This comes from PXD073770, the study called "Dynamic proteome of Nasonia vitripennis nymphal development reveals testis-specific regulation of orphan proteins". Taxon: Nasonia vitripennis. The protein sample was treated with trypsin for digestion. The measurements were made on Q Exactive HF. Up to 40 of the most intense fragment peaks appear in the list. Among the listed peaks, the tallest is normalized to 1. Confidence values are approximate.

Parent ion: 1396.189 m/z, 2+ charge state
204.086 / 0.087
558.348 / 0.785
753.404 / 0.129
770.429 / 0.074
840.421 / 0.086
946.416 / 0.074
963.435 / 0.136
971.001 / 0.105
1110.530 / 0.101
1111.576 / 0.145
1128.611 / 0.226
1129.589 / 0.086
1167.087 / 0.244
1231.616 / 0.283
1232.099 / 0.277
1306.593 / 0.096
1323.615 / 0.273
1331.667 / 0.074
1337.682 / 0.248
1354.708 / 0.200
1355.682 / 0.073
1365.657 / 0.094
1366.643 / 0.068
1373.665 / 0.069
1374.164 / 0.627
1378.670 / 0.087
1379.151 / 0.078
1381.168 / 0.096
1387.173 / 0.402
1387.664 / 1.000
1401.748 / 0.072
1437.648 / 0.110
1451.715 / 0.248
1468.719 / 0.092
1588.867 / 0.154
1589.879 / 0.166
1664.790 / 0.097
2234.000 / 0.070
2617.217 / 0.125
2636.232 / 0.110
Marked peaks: 1387.664 p-NH3++, 558.348 y4+, 1387.173 p-H2O++, 1231.616 y21++, 1323.615 b11+, 1451.715 y13-NH3+, 1337.682 y12-NH3+, 1167.087 y20++, 1128.611 y10+, 1354.708 y12+, 1111.576 y10-NH3+, 963.435 b8+, 753.404 y6-NH3+, 2617.217 b23+, 1437.648 b12+, 1110.530 b9+, 1306.593 b11-NH3+, 840.421 y7-NH3+, 770.429 y6+, 946.416 b8-NH3+, 2234.000 b20+
Likeliest peptide: TVEEVQNYFNVNPETGLSPDQVRR
Confidence: 0.90
Modifications: none
Calculated monoisotopic mass: 2790.3573 Da
Source protein: Calcium-transporting ATPase (100113791, A0A7M7T782)
Organism: Nasonia vitripennis